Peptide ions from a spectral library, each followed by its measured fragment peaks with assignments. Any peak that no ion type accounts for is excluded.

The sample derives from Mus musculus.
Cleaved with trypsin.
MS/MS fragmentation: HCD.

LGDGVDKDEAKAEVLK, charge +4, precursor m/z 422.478
102.055 3 immonium E
129.102 100 y1-H2O
130.086 31 y1-NH3
143.118 4 a2
147.113 38 y1
171.113 5 b2
230.077 8 int(GDG)
260.197 17 y2
272.124 4 int(DGV)
300.155 7 int(AEV)
344.224 3 y6^2
359.156 4 int(DKD)
359.265 5 y3
379.742 4 y7^2
428.251 3 int(KAEV)
467.924 3 y13^3
488.309 2 y4
559.345 15 y5
565.825 3 y10^2
614.335 3 y11-H2O^2
623.337 7 y11^2
687.438 5 y6
701.382 2 y13^2
701.886 3 y13^2 13C
758.475 4 y7
1002.547 4 y9
Confidence in the match: near certain, 99%

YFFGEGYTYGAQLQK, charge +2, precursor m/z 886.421
101.071 12 immonium Q
102.056 10 immonium E
120.081 86 immonium F
129.066 6 int(GA)
129.103 30 y1-H2O
130.087 10 y1-NH3
136.076 100 immonium Y
147.113 17 y1
159.077 2 int(GE-CO)
187.072 10 int(GE)
193.098 2 int(GY-CO)
200.103 3 int(AQ)
205.097 12 int(FG)
221.092 3 int(GY)
242.150 10 int(QL)
244.094 9 int(GEG)
257.125 10 int(GAQ)
257.161 9 y2-H2O
258.145 14 y2-NH3
267.149 9 int(FF-CO)
275.172 9 y2
283.144 92 a2
292.129 3 int(YGA)
295.145 7 int(FF)
311.139 28 b2
334.140 7 int(FGE)
352.166 3 int(FFG)
370.208 6 int(QLQ)
388.255 11 y3
391.162 2 int(FGEG)
420.189 3 int(YGAQ)
498.305 2 y4-H2O
499.288 6 y4-NH3
516.315 9 y4
587.348 5 y5
644.372 15 y6
807.435 13 y7
908.485 19 y8
1071.545 3 y9
1128.578 12 y10
Confidence in the match: near certain, 99%